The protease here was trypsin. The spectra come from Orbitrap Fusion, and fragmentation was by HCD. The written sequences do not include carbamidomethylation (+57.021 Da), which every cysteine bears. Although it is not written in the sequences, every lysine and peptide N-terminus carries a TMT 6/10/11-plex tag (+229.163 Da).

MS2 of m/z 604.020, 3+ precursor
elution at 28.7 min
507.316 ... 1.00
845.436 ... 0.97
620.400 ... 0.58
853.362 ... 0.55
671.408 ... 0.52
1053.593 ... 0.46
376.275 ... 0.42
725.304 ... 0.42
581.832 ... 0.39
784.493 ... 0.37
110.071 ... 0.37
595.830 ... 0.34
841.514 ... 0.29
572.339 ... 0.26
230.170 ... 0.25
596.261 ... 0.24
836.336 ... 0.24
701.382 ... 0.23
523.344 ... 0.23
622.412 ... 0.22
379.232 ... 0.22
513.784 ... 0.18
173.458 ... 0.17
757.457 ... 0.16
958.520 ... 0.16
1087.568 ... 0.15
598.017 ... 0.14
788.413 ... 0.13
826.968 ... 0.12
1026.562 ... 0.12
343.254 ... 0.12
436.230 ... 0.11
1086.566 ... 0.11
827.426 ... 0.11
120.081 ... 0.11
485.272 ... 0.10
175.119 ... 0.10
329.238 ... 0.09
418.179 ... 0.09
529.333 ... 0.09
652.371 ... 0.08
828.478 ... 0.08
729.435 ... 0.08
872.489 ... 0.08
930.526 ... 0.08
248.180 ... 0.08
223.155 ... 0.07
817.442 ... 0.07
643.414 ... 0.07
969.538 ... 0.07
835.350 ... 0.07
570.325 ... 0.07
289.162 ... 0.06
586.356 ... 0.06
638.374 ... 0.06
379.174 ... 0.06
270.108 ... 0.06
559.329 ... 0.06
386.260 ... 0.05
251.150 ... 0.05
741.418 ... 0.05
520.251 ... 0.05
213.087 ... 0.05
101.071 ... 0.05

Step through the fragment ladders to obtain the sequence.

Given a precursor m/z of 604.020 and a charge of 3+, the neutral mass equals 1809.038 Da.

From the C-terminus, the y series, with water plus one proton (19.018) as its origin:
y1 376.275: +357.257 = K(+229.16)
y2 507.316: +131.041 = M
y3 620.400: +113.084 = L/I
y4 757.457: +137.057 = H
y5 872.489: +115.032 = D
y6 969.538: +97.049 = P
y7 1026.562: +57.024 = G
Step from the last y ion to MH+: 783.48 = a gap that this step does not resolve

Starting from a proton (1.007), the b series reads from the N-terminus:
b1 329.238: +328.231 = V with the terminal +229.16
b2 386.260: +57.022 = G
b3 572.339: +186.079 = W
b4 671.408: +99.069 = V
b5 784.493: +113.085 = L/I
b6 841.514: +57.021 = G
b8 1053.593: +212.079 = possibly D + P (order not shown)

Record: peptide VGWVLGPDHIMK, matched; mass 1809.038 Da, calculated. The mass differences alone cannot distinguish L from I.

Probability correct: 99%
Peak identities: 110.071 [H immonium]; 213.087 [int(PD)]; 223.155 [int(HI-CO)]; 230.170 [whole tag]; 251.150 [int(HI)]; 270.108 [int(GPD)]; 329.238 [b1]; 376.275 [y1]; 379.232 [y4^2]; 386.260 [b2]; 485.272 [y6^2]; 507.316 [y2]; 513.784 [y7^2]; 570.325 [y8^2]; 572.339 [b3]; 595.830 [b9^2]; 598.017 [prec-H2O^3]; 620.400 [y3]; 643.414 [a4]; 652.371 [b10^2]; 671.408 [b4]; 757.457 [y4]; 784.493 [b5]; 841.514 [b6]; 872.489 [y5]; 969.538 [y6]; 1026.562 [y7]; 1053.593 [b8]